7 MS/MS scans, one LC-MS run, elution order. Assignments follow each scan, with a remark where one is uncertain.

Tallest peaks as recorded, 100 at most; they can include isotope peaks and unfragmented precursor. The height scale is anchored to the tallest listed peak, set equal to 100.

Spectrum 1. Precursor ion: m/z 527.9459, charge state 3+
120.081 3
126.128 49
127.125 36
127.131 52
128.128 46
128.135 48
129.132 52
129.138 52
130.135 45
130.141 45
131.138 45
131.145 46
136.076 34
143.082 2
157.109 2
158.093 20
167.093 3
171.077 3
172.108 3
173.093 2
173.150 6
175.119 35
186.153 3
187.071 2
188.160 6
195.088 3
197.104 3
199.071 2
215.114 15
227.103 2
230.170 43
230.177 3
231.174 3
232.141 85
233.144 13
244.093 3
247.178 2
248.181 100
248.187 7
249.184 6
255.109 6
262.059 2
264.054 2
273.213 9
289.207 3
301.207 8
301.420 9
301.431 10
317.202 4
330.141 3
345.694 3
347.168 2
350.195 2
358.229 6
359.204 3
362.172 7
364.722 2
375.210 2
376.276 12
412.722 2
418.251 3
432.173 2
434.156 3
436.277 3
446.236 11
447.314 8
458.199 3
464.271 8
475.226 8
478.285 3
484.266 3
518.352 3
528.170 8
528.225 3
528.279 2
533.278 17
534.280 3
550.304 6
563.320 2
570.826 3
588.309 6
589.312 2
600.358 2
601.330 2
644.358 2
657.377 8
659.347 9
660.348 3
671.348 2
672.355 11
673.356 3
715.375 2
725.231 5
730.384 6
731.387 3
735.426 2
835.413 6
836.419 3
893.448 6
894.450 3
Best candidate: [TMT6plex]-STDRYAALQN[Deamidated]GR (0.99)
Matched peaks: 232.141 -> y2; 129.132 -> reporter; 127.131 -> reporter; 129.138 -> reporter; 126.128 -> reporter; 128.135 -> reporter; 131.145 -> reporter; 128.128 -> reporter; 130.135 -> reporter; 130.141 -> reporter; 131.138 -> reporter; 230.170 -> whole tag; 127.125 -> reporter; 175.119 -> y1; 136.076 -> immonium Y; 158.093 -> y1-NH3; 533.278 -> b3; 215.114 -> y2-NH3; 233.144 -> y2 isotope; 672.355 -> b4-NH3; 659.347 -> y6; 475.226 -> y4; 730.384 -> y7; 588.309 -> y5; 835.413 -> b5-NH3; 893.448 -> y8; 317.202 -> b1; 244.093 -> QN[Deamidated] internal; 418.251 -> b2; 330.141 -> y3-NH3; 660.348 -> y6 isotope; 673.356 -> b4-NH3 isotope; 289.207 -> a1; 731.387 -> y7 isotope; 534.280 -> b3 isotope; 231.174 -> whole tag isotope; 836.419 -> b5-NH3 isotope; 458.199 -> y4-NH3; 894.450 -> y8 isotope; 589.312 -> y5 isotope; 157.109 -> y1-H2O; 347.168 -> y3; 143.082 -> AA internal

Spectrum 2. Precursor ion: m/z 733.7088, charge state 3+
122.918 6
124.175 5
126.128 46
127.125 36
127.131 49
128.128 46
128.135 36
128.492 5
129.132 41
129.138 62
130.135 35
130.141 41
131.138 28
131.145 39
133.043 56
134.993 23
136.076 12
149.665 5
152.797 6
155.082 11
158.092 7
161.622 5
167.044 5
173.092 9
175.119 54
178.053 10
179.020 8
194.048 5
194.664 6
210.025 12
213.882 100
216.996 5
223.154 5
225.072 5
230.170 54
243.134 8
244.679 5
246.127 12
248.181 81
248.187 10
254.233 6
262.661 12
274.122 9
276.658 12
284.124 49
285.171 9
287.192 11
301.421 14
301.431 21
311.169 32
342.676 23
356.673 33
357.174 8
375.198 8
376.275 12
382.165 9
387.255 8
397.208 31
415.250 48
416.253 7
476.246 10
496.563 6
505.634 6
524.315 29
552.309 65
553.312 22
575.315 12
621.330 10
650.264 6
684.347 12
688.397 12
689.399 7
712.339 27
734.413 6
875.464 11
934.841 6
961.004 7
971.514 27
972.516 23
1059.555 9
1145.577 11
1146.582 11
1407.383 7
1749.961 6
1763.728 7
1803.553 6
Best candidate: [TMT6plex]-GQHC[Carbamidomethyl]IEVSSPGELVTAER picked at isotope +1 (0.99)
Matched peaks: 552.309 -> b3; 129.138 -> reporter; 133.043 -> immonium C(cam); 230.170 -> whole tag; 175.119 -> y1; 284.124 -> PGE internal; 127.131 -> reporter; 415.250 -> b2; 126.128 -> reporter; 128.128 -> reporter; 130.141 -> reporter; 129.132 -> reporter; 131.145 -> reporter; 128.135 -> reporter; 127.125 -> reporter; 130.135 -> reporter; 356.673 -> b4 2+; 397.208 -> PGEL internal; 524.315 -> a3; 131.138 -> reporter; 712.339 -> b4; 971.514 -> y9; 972.516 -> y9 isotope; 553.312 -> b3 isotope; 276.658 -> b3 2+; 575.315 -> y5; 684.347 -> a4; 688.397 -> y6; 1146.582 -> y11 isotope; 1145.577 -> y11; 287.192 -> b1; 476.246 -> y4; 375.198 -> y3; 387.255 -> a2; 357.174 -> b4 2+ isotope; 689.399 -> y6 isotope; 416.253 -> b2 isotope; 158.092 -> y1-NH3

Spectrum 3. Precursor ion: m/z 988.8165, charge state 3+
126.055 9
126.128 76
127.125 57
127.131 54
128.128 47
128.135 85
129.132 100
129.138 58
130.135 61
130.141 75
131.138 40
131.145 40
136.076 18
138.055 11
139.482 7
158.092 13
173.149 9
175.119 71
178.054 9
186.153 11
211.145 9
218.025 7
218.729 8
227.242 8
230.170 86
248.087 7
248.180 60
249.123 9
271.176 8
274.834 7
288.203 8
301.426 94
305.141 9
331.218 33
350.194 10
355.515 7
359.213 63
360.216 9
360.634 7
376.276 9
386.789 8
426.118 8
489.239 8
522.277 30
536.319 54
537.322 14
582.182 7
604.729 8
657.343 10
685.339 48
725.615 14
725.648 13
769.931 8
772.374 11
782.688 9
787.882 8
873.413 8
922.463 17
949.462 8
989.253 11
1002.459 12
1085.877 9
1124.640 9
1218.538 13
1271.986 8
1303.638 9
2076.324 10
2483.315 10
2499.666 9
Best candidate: [TMT6plex]-EYYSTESEPLTNGGQRPSSDTFLR picked at isotope +1 (0.85); else [TMT6plex]-EYYSTESEPLTN[Deamidated]GGQRPSSDTFLR (0.05)
Either deamidation, or the instrument picked a heavier isotope.
Matched peaks, assuming the first: 129.132 -> reporter; 230.170 -> whole tag; 128.135 -> reporter; 126.128 -> reporter; 130.141 -> reporter; 175.119 -> y1; 359.213 -> b1; 130.135 -> reporter; 129.138 -> reporter; 127.125 -> reporter; 127.131 -> reporter; 536.319 -> y4; 685.339 -> b3; 128.128 -> reporter; 131.145 -> reporter; 131.138 -> reporter; 331.218 -> a1; 522.277 -> b2; 136.076 -> immonium Y; 922.463 -> y8; 537.322 -> y4 isotope; 158.092 -> y1-NH3; 1218.538 -> b8; 1002.459 -> b6; 772.374 -> b4; 657.343 -> a3; 1303.638 -> y12-NH3; 360.216 -> b1 isotope; 249.123 -> TF internal; 211.145 -> PL internal; 271.176 -> y2-NH3; 288.203 -> y2; 873.413 -> b5

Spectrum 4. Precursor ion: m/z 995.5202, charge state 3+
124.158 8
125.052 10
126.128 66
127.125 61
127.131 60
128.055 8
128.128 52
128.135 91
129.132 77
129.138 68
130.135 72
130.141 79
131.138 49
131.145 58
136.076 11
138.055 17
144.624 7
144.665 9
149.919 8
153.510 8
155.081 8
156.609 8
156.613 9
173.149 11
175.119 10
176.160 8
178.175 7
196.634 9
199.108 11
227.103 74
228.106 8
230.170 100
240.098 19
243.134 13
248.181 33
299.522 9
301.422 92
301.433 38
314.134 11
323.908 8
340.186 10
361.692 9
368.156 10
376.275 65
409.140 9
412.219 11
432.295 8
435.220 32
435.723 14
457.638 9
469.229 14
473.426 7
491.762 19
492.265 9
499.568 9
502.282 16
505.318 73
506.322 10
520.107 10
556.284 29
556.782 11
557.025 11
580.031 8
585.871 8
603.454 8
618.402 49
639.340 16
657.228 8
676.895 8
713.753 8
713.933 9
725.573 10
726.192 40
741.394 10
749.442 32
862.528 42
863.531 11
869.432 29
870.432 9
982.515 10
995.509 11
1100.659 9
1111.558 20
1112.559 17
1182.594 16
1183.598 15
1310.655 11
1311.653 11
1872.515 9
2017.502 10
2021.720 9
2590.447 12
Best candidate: [TMT6plex]-TNGHTELEAQSPELEQQLMIEK[TMT6plex] picked at isotope +1 (0.95)
Matched peaks: 230.170 -> whole tag; 128.135 -> reporter; 130.141 -> reporter; 129.132 -> reporter; 505.318 -> y2; 130.135 -> reporter; 129.138 -> reporter; 126.128 -> reporter; 376.275 -> y1; 127.125 -> reporter; 127.131 -> reporter; 131.145 -> reporter; 128.128 -> reporter; 618.402 -> y3; 131.138 -> reporter; 862.528 -> y5; 435.220 -> b6 2+; 749.442 -> y4; 869.432 -> b6; 556.284 -> b8 2+; 1111.558 -> b8; 491.762 -> b7 2+; 1112.559 -> b8 isotope; 639.340 -> b4; 502.282 -> b3; 1182.594 -> b9; 1183.598 -> b9 isotope; 469.229 -> PELE internal; 435.723 -> b6 2+ isotope; 314.134 -> SPE internal; 1310.655 -> b10; 863.531 -> y5 isotope; 1311.653 -> b10 isotope; 556.782 -> b8 2+ isotope; 340.186 -> PEL internal; 982.515 -> b7; 368.156 -> HTE internal; 506.322 -> y2 isotope; 361.692 -> b5-H2O 2+; 870.432 -> b6 isotope; 492.265 -> b7 2+ isotope

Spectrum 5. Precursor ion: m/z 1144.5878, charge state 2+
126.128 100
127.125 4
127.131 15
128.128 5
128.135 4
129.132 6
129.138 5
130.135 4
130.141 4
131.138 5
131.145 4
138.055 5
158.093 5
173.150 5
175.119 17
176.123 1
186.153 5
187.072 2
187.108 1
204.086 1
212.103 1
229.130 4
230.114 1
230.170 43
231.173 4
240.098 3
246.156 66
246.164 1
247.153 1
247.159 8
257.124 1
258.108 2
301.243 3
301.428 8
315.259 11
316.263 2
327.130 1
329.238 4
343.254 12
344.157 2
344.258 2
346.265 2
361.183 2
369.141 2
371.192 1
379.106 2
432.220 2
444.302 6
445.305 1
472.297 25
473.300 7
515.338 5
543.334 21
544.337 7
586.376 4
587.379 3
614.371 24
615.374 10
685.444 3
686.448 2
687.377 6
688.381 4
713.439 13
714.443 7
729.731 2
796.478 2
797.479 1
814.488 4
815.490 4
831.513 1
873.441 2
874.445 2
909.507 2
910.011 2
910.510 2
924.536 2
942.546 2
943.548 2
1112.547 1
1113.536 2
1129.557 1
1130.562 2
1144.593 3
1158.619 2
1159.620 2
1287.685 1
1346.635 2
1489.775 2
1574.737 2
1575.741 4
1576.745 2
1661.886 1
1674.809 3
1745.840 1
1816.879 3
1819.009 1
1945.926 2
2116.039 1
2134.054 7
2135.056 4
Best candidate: [TMT6plex]-LEAAVTQSEQQ[Deamidated]GEAALADAR (0.55); else [TMT6plex]-LEAAVTQSEQ[Deamidated]QGEAALADAR (0.40)
The site of the modification is ambiguous.
Matched peaks, assuming the first: 126.128 -> reporter; 246.156 -> y2; 230.170 -> whole tag; 472.297 -> b2; 614.371 -> b4; 543.334 -> b3; 175.119 -> y1; 127.131 -> reporter; 713.439 -> b5; 343.254 -> b1; 315.259 -> a1; 615.374 -> b4 isotope; 247.159 -> y2 isotope; 714.443 -> b5 isotope; 544.337 -> b3 isotope; 473.300 -> b2 isotope; 444.302 -> a2; 687.377 -> y7; 129.132 -> reporter; 515.338 -> a3; 129.138 -> reporter; 128.128 -> reporter; 131.138 -> reporter; 158.093 -> y1-NH3; 131.145 -> reporter; 130.141 -> reporter; 586.376 -> a4; 128.135 -> reporter; 130.135 -> reporter; 231.173 -> whole tag isotope; 814.488 -> b6; 127.125 -> reporter; 229.130 -> y2-NH3; 815.490 -> b6 isotope; 688.381 -> y7 isotope; 685.444 -> a5; 1816.879 -> y18; 587.379 -> a4 isotope; 240.098 -> EQ-H2O internal; 873.441 -> y9; 361.183 -> y3; 686.448 -> a5 isotope; 316.263 -> a1 isotope; 258.108 -> EQ internal; 1945.926 -> y19; 344.258 -> b1 isotope; 1159.620 -> b9 isotope; 344.157 -> y3-NH3; 942.546 -> b7; 874.445 -> y9 isotope; 187.072 -> Q[Deamidated]G internal; 924.536 -> b7-H2O; 796.478 -> b6-H2O; 432.220 -> y4; 1158.619 -> b9; 943.548 -> b7 isotope; 176.123 -> y1 isotope; 212.103 -> TQ-H2O internal; 445.305 -> a2 isotope; 371.192 -> EAAV internal; 1745.840 -> y17; 797.479 -> b6-H2O isotope; 230.114 -> TQ internal

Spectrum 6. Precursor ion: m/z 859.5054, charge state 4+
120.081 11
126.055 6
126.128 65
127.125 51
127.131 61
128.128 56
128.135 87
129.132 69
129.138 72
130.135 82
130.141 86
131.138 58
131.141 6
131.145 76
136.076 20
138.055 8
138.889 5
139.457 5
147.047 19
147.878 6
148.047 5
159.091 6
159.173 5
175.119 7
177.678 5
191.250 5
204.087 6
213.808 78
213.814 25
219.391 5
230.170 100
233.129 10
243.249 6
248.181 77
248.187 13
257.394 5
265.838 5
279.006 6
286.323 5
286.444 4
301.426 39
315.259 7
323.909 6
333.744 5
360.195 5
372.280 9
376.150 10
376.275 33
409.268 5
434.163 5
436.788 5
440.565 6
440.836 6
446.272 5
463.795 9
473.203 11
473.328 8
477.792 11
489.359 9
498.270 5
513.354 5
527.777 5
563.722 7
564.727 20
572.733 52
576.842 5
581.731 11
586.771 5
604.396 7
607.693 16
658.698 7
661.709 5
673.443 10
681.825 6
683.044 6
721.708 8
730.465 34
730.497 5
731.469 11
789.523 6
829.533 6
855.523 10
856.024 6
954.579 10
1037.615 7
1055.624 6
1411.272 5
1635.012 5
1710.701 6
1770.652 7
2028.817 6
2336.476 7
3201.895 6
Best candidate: [TMT6plex]-K[TMT6plex]TEHTPPYDVVPSMRPVVLVGPSLK[TMT6plex] picked at isotope +1 (0.90)
Matched peaks: 230.170 -> whole tag; 128.135 -> reporter; 130.141 -> reporter; 130.135 -> reporter; 131.145 -> reporter; 129.138 -> reporter; 129.132 -> reporter; 126.128 -> reporter; 127.131 -> reporter; 131.138 -> reporter; 128.128 -> reporter; 127.125 -> reporter; 730.465 -> y5; 376.275 -> y1; 136.076 -> immonium Y; 731.469 -> y5 isotope; 477.792 -> b4 2+; 673.443 -> y4; 954.579 -> b4; 489.359 -> y2; 1037.615 -> b5-H2O; 131.141 -> reporter; 1055.624 -> b5; 789.523 -> a3; 829.533 -> y6; 576.842 -> b6 2+

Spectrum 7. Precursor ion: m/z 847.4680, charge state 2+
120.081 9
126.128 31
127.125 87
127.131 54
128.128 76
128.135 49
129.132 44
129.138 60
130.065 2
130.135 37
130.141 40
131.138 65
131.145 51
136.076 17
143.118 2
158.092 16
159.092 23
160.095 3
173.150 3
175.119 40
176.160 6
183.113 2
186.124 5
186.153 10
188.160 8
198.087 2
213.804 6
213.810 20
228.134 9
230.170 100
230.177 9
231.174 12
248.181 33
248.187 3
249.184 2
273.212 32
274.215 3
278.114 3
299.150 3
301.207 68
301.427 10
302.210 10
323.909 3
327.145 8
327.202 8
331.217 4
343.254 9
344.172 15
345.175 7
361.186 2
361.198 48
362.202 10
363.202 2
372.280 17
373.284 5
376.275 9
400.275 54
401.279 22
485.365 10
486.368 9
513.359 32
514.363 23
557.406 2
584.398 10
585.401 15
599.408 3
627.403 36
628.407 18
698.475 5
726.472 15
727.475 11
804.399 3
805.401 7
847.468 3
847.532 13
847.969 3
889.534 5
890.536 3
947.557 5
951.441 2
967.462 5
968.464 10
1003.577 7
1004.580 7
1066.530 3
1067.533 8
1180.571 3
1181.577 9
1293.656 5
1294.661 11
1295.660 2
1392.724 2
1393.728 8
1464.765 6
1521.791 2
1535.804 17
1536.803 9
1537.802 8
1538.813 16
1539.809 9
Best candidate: [TMT6plex]-AVLNVYGGLSEWR picked at isotope +1 (0.99)
Matched peaks: 230.170 -> whole tag; 127.125 -> reporter; 128.128 -> reporter; 301.207 -> b1; 131.138 -> reporter; 129.138 -> reporter; 400.275 -> b2; 127.131 -> reporter; 131.145 -> reporter; 128.135 -> reporter; 361.198 -> y2; 129.132 -> reporter; 175.119 -> y1; 130.141 -> reporter; 130.135 -> reporter; 627.403 -> b4; 273.212 -> a1; 513.359 -> b3; 126.128 -> reporter; 159.092 -> immonium W; 514.363 -> b3 isotope; 401.279 -> b2 isotope; 628.407 -> b4 isotope; 136.076 -> immonium Y; 372.280 -> a2; 158.092 -> y1-NH3; 344.172 -> y2-NH3; 726.472 -> b5; 231.174 -> whole tag isotope; 1294.661 -> y11 isotope; 727.475 -> b5 isotope; 362.202 -> y2 isotope; 302.210 -> b1 isotope; 968.464 -> y8 isotope; 485.365 -> a3; 228.134 -> LN internal; 1181.577 -> y10 isotope; 1393.728 -> y12 isotope; 1067.533 -> y9 isotope; 327.202 -> VLN internal; 345.175 -> y2-NH3 isotope; 1004.580 -> b8 isotope; 805.401 -> y7 isotope; 1003.577 -> b8; 1293.656 -> y11; 967.462 -> y8; 373.284 -> a2 isotope; 889.534 -> b6; 698.475 -> a5; 804.399 -> y7; 160.095 -> immonium W isotope; 274.215 -> a1 isotope; 278.114 -> YGG internal; 1180.571 -> y10; 890.536 -> b6 isotope; 1066.530 -> y9; 599.408 -> a4; 1295.660 -> y11 2nd isotope; 1392.724 -> y12; 363.202 -> y2 2nd isotope

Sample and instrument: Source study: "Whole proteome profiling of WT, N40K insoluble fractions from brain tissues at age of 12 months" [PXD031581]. Derived from Mus musculus. Sample details: run type: fraction series; material: hippocampus; time: 12 months of age; extract: RIPA-insoluble fraction (8 M urea, 2% SDS); tmt mix: wild type and N40K transgenic; fraction: 28. Digest: trypsin. Tandem mass spectra were obtained on Q Exactive HF by means of HCD fragmentation.